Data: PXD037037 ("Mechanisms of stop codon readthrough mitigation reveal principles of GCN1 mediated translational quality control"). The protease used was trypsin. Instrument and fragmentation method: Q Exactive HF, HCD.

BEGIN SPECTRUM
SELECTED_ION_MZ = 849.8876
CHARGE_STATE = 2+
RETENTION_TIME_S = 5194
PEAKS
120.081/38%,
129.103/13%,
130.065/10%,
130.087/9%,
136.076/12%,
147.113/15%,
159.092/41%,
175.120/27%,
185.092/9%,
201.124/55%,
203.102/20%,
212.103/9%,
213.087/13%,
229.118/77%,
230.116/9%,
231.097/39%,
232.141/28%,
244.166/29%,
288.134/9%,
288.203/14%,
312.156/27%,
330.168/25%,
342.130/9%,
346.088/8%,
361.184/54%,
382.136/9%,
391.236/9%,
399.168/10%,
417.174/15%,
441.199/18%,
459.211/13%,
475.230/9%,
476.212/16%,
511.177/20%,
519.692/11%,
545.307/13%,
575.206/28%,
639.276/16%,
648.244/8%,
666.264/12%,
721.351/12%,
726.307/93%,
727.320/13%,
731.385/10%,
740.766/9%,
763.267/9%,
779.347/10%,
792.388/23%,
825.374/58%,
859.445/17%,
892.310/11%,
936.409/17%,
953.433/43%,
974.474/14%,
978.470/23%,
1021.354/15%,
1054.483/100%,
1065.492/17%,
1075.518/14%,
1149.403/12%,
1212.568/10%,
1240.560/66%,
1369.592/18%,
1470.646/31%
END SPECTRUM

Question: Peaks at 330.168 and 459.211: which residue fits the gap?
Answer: Peak-to-peak difference 129.043; matches glutamate (E), residue mass 129.043.

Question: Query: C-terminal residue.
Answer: Arginine, R.

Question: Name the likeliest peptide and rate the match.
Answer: VETEWTQVSYDEGR
ID confidence: firm

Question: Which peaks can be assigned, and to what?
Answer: {"136.076": "imm. Y", "159.092": "imm. W", "175.120": "y1", "201.124": "a2", "203.102": "ET-28 internal", "213.087": "ET-18 internal", "229.118": "b2", "231.097": "ET internal", "232.141": "y2", "288.134": "WT internal", "312.156": "b3-18", "330.168": "b3", "361.184": "y3", "441.199": "b4-18", "459.211": "b4", "476.212": "y4", "639.276": "y5", "726.307": "y6", "727.320": "y12-17(2+)", "825.374": "y7", "936.409": "y8-17", "953.433": "y8", "1054.483": "y9", "1240.560": "y10", "1369.592": "y11", "1470.646": "y12"}

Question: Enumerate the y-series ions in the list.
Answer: y1, y2, y3, y4, y5, y6, y7, y8, y9, y10, y11 and y12.

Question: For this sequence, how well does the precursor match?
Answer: Compared with the calculated m/z (849.8839), the error amounts to +4.3 ppm.

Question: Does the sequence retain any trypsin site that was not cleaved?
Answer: Missed cleavages: none.

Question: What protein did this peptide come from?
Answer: ER membrane protein complex subunit 2 (emc-2, O76630, Caenorhabditis elegans), residues 2 to 15.